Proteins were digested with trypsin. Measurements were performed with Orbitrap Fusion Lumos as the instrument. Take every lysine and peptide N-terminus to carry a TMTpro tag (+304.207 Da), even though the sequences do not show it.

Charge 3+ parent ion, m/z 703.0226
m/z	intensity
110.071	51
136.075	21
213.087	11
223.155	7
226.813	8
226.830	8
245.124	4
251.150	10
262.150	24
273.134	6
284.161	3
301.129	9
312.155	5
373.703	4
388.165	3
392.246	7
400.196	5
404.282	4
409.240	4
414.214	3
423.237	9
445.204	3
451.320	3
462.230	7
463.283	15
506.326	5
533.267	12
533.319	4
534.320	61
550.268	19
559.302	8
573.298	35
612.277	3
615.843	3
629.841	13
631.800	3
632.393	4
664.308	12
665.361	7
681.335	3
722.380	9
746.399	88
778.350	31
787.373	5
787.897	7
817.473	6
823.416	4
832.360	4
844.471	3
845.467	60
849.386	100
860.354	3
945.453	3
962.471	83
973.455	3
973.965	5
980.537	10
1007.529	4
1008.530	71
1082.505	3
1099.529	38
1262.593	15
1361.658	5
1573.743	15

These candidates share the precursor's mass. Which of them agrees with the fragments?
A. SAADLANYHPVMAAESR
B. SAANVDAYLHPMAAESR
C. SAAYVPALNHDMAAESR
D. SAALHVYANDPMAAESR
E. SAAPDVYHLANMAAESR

E - SAAPDVYHLANMAAESR. Matched b and y ions: 12 for A, 12 for B, 12 for C, 12 for D and 27 for E.

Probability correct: 99%
Matched peaks: [(110.071, "imm H"), (136.075, "imm Y"), (213.087, "int(PD)"), (223.155, "int(HL-CO)"), (245.124, "y2-NH3"), (251.150, "int(HL)"), (262.150, "y2"), (273.134, "int(YH-CO)"), (301.129, "int(YH)"), (312.155, "int(PDV)"), (388.165, "int(ANMA)"), (392.246, "b1"), (400.196, "int(VYH)"), (414.214, "int(YHL)"), (445.204, "y4-NH3"), (462.230, "y4"), (463.283, "b2"), (506.326, "a3"), (533.267, "y5"), (534.320, "b3"), (550.268, "y10(2+)"), (573.298, "b8(2+)"), (612.277, "int(PDVYH)"), (629.841, "b9(2+)"), (631.800, "y11(2+)"), (664.308, "y6"), (665.361, "b10(2+)"), (681.335, "y12(2+)"), (722.380, "b11(2+)"), (746.399, "b5"), (778.350, "y7"), (787.373, "y14(2+)"), (787.897, "b12(2+)"), (817.473, "a6"), (823.416, "b13(2+)"), (832.360, "y8-NH3"), (845.467, "b6"), (849.386, "y8"), (945.453, "y9-NH3"), (962.471, "y9"), (980.537, "a7"), (1008.530, "b7"), (1082.505, "y10-NH3"), (1099.529, "y10"), (1262.593, "y11"), (1361.658, "y12"), (1573.743, "y14")]